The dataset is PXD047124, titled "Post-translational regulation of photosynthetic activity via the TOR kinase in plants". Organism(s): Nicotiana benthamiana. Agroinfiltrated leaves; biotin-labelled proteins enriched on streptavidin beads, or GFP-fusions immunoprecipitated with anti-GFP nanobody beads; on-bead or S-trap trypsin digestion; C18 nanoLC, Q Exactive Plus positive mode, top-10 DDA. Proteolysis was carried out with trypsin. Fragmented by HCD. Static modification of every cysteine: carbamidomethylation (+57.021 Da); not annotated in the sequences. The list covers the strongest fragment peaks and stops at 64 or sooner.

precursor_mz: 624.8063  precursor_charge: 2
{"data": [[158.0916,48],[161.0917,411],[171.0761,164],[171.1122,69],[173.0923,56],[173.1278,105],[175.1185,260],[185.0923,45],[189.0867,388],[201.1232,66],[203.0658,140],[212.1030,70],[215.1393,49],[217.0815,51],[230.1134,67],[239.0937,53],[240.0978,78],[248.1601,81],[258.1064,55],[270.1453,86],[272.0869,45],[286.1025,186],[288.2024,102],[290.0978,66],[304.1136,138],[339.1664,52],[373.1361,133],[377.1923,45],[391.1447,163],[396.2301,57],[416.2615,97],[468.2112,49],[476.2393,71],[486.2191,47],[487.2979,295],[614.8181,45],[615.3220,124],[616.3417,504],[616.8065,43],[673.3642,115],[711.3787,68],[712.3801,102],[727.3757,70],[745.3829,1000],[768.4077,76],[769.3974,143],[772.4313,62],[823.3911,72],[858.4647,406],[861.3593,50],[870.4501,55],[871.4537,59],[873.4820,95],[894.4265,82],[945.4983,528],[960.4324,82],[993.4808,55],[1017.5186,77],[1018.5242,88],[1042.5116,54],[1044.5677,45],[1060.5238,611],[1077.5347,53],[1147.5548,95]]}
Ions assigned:
745.38: y6
1060.52: y9
945.50: y8
616.34: y5
161.09: a2
858.46: y7
189.09: b2
487.30: y4
175.12: y1
286.10: b3-18
171.08: b2-18
391.14: b4
203.07: internal-SD
304.11: b3
373.14: b4-18
173.13: internal-SL-28
288.20: y2
416.26: y3
1147.55: y10
727.38: y6-18
201.12: internal-SL
290.10: internal-SDS
1042.51: y9-18
158.09: y1-17
486.22: b5-18
272.09: internal-SDS-18
Sequence: TSDSLEEAQLR
Confidence: 0.99
PTMs: none; Chemical formula: C50H85N15O22; Theoretical neutral mass: 1247.5994 Da; Explained intensity: 70%; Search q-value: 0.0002; Precursor neutral mass: 1247.598 Da